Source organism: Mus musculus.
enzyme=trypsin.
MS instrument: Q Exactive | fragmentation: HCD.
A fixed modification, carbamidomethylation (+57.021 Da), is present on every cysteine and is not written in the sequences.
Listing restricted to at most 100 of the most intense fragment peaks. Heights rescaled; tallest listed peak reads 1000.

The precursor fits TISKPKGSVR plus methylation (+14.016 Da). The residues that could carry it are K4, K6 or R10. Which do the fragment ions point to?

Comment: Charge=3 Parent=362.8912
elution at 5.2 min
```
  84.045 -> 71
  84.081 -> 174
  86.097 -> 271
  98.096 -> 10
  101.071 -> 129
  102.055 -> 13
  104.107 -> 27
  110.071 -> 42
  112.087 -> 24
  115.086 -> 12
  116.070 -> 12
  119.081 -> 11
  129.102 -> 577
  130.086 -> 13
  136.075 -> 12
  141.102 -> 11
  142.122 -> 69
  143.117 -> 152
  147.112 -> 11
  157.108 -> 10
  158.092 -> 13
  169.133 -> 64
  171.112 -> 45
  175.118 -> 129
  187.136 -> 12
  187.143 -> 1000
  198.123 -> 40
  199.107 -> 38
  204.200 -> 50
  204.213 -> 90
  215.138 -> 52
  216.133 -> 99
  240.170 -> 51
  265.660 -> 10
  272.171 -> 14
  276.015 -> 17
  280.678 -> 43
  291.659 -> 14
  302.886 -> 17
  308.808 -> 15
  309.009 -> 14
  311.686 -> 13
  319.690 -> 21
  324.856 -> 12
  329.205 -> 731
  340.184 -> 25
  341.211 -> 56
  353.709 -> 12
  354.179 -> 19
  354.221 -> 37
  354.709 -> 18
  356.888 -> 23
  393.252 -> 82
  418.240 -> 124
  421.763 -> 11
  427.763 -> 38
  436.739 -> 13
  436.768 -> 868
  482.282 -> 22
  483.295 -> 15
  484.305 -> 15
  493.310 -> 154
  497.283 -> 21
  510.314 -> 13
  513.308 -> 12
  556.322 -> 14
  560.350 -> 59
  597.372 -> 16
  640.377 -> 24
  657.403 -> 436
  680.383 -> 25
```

For y6++ at 329.205, y5 at 560.350 and y6 at 657.403, K6 gives a match and placement on K4 gives none. Compatible with y1 at 175.118 and y4 at 418.240: K6. Not compatible: R10. With the modification at K6, the peptide reads TISKPK(me)GSVR.

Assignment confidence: 0.90
Ions assigned: y1 +R = 175.118 | y4 +GSV = 418.240 | y5 +K(me) = 560.350 | y5++ = 280.678 | y6 +P = 657.403 | y6++ = 329.205 | y7++ +K = 393.252 | y8++ +S = 436.768 | y9++ +I = 493.310 | b2 +TI = 215.138 | y1-H2O = 157.108 | y1-NH3 = 158.092 | y6-NH3 = 640.377 | y8-H2O++ = 427.763 | y9-H2O++ = 484.305 | a2 = 187.143 | precursor-H2O+++ = 356.888 | int(SK-H2O) = 198.123 | int(SK) = 216.133 | int(PK(me)) = 240.170 | immonium K-NH3 = 84.081 | immonium L/I = 86.097 | immonium R-NH3 = 112.087